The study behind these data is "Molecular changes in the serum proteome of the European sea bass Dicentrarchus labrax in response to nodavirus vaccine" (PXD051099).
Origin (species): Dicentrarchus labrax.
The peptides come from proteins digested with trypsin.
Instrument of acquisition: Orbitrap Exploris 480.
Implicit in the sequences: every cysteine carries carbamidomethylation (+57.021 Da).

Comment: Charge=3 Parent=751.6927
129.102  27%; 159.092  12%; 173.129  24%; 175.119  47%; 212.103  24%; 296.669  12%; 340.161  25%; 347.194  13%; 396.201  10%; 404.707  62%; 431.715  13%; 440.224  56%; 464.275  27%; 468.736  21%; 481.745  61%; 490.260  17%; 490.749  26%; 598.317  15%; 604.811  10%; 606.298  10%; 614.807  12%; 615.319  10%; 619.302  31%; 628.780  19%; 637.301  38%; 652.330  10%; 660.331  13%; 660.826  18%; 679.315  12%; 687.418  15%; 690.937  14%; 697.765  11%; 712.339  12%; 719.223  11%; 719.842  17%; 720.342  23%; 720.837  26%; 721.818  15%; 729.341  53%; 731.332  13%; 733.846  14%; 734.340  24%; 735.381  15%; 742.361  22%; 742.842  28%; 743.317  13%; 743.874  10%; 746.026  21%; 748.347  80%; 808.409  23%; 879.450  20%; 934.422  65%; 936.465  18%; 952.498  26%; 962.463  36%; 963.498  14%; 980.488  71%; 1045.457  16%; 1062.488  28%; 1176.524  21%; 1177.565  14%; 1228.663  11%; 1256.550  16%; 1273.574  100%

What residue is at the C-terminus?
Arginine, R.

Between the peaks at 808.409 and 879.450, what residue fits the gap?
For a gap of 71.041, the match is alanine (A), with residue mass 71.037.

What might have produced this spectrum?
RAVHQTDATPNQWEETVDR (99%)

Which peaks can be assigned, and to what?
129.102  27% ?; 159.092  12% imm W; 173.129  24% ?; 175.119  47% y1; 212.103  24% int(PN); 296.669  12% b5²⁺; 340.161  25% int(PNQ); 347.194  13% b6²⁺; 396.201  10% b7-NH3²⁺; 404.707  62% b7²⁺; 431.715  13% b8-NH3²⁺; 440.224  56% b8²⁺; 464.275  27% b4; 468.736  21% ?; 481.745  61% b9-H2O²⁺; 490.260  17% y4; 490.749  26% b9²⁺; 598.317  15% ?; 604.811  10% ?; 606.298  10% ?; 614.807  12% ?; 615.319  10% ?; 619.302  31% y5; 628.780  19% y10-NH3²⁺; 637.301  38% y10²⁺; 652.330  10% ?; 660.331  13% b12²⁺; 660.826  18% ?; 679.315  12% y11-NH3²⁺; 687.418  15% ?; 690.937  14% ?; 697.765  11% ?; 712.339  12% ?; 719.223  11% ?; 719.842  17% ?; 720.342  23% ?; 720.837  26% ?; 721.818  15% ?; 729.341  53% ?; 731.332  13% y6-NH3; 733.846  14% ?; 734.340  24% ?; 735.381  15% ?; 742.361  22% ?; 742.842  28% ?; 743.317  13% ?; 743.874  10% ?; 746.026  21% precursor-NH3³⁺; 748.347  80% y6; 808.409  23% b7; 879.450  20% b8; 934.422  65% y7; 936.465  18% ?; 952.498  26% a9; 962.463  36% b9-H2O; 963.498  14% ?; 980.488  71% b9; 1045.457  16% y8-NH3; 1062.488  28% y8; 1176.524  21% y9; 1177.565  14% ?; 1228.663  11% ?; 1256.550  16% y10-NH3; 1273.574  100% y10

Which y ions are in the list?
y1, y4, y5, y6, y7, y8, y9 and y10.

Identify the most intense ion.
The m/z 1273.574 peak is y10, meaning the last 10 residues (PNQWEETVDR), charge 1+.

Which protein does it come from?
Apolipoprotein Eb (A0A8C4DAF8), residues 19 to 37.

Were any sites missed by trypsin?
Cleavage did not occur after R1; the total is 1.